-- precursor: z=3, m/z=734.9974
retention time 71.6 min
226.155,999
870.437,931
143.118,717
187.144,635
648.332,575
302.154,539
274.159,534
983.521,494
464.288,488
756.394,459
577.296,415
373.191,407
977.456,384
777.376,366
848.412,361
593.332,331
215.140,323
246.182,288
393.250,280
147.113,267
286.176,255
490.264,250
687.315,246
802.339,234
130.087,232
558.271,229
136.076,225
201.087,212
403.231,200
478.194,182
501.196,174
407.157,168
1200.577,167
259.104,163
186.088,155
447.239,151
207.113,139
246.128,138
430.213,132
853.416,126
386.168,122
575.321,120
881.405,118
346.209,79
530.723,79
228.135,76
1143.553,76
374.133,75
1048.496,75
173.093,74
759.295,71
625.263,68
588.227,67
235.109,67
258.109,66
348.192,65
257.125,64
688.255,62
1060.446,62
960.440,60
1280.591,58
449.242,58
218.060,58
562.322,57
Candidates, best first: {"(+57.02)-LMAGQEDSNGC(+57.02)INYEAFVK": 0.75}
Observed mass: 2201.970 Da
Labelled peaks:
147.11 y1
246.18 y2
393.25 y3
464.29 y4
593.33 y5
756.39 y6
870.44 y7
983.52 y8
1143.55 y9
1200.58 y10
302.15 b2
373.19 b3
430.21 b4
558.27 b5
687.32 b6
802.34 b7
1060.45 b10
130.09 y1-NH3
575.32 y5-H2O
853.42 y7-NH3
143.12 a1
274.16 a2
173.09 internal-EA-CO
186.09 internal-GQ
201.09 internal-EA
218.06 internal-GC(+57.02)
228.14 internal-IN
257.13 internal-AGQ
258.11 internal-QE
259.10 internal-SNG
374.13 internal-DSNG
386.17 internal-AGQE
407.16 internal-NYE
478.19 internal-NYEA
136.08 imm Y

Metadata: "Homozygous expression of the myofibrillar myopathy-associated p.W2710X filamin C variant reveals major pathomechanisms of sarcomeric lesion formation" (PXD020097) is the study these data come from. Organism: Mus musculus. Proteins were digested with trypsin. Instrument: Q Exactive.